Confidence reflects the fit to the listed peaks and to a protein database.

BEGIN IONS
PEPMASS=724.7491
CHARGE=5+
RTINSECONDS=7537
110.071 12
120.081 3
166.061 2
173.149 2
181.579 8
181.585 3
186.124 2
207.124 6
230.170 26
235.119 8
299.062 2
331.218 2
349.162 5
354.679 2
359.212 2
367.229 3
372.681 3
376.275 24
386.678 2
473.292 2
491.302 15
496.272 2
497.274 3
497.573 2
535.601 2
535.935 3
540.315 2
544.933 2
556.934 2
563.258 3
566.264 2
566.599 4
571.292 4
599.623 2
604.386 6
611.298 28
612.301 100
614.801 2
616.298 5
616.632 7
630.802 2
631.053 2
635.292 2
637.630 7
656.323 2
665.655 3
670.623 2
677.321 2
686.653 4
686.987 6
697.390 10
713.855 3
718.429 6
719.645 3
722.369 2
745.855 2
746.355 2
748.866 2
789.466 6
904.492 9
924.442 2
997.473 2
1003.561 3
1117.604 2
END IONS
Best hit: (tmt)-EM(ox)EHMDK(tmt)DS(ph)HVDFIPHNVDANLDK(tmt) [98%]
Formula: C144[13C]12H243N37[15N]3O52PS2; Calculated mass: 3618.7093 Da; Precursor error: -0.0 ppm; Matched intensity: 35%; Cleavages seen: 12 of 23; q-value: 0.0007; Neutral mass: 3618.709 Da; Residues the ladder does not order: M2-E3, M5-D8, S9-H16
Annotated peaks: 110.071 = H immonium | 120.081 = F immonium | 230.170 = tag ion | 331.218 = a1 | 349.162 = PHN internal | 359.212 = b1 | 376.275 = y1 | 386.678 = b4(2+) | 473.292 = y2-H2O | 491.302 = y2 | 497.573 = b8(3+) | 563.258 = PHNVD internal | 571.292 = b3-CH4SO | 604.386 = y3 | 635.292 = b3 | 718.429 = y4 | 745.855 = b8(2+) | 746.355 = b8(2+) isotope | 789.466 = y5 | 904.492 = y6 | 1003.561 = y7 | 1117.604 = y8

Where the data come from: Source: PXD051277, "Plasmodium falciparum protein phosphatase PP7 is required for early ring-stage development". Taxon: Plasmodium falciparum 3D7. Sample conditions: strain: 3D7 DiCre PP7-HA:loxP; material: schizonts (saponin-lysed parasite pellet); medium: RPMI 1640 with Albumax II in human erythrocytes; extract: SMOAC phosphopeptide enrichment, basic reversed-phase fractionation; tmt channels: vehicle (DMSO) vs rapamycin-induced PP7 disruption, 5 each; fraction: fraction 4. Peptides were generated by digestion with trypsin. For these measurements the instrument was Orbitrap Eclipse and fragmentation was done by HCD.